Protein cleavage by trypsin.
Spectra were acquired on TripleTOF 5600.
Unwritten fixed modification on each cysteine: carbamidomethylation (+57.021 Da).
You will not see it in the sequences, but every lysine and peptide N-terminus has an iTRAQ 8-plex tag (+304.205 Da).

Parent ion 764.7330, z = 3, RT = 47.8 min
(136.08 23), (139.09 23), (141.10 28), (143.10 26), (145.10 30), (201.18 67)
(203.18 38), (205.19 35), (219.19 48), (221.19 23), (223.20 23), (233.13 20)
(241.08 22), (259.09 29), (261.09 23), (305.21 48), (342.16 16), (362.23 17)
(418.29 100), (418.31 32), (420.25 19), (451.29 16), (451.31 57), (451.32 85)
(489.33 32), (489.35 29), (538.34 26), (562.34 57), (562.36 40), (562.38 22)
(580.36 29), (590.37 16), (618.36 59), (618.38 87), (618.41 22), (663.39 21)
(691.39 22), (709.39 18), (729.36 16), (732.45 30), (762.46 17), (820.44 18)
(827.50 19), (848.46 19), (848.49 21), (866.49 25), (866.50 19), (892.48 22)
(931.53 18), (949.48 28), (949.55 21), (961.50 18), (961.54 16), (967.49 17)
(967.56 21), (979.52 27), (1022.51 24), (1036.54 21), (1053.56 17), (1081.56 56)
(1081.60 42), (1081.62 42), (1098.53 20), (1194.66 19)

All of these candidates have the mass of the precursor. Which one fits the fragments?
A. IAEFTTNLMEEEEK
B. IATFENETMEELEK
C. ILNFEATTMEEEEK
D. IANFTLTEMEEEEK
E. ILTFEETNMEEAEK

Candidate A. Matched fragment ions of the b and y series: 12 for A, 5 for B, 7 for C, 8 for D and 3 for E.

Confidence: 99%
Fragment ions: 305.21 is intact tag | 418.29 is b1 | 451.32 is y1 | 489.33 is b2 | 562.34 is y2-H2O | 580.36 is y2 | 618.38 is b3 | 691.39 is y3-H2O | 709.39 is y3 | 820.44 is y4-H2O | 848.49 is b5-H2O | 866.49 is b5 | 949.48 is y5-H2O | 949.55 is b6-H2O | 967.49 is y5 | 967.56 is b6 | 1081.60 is b7 | 1098.53 is y6 | 1194.66 is b8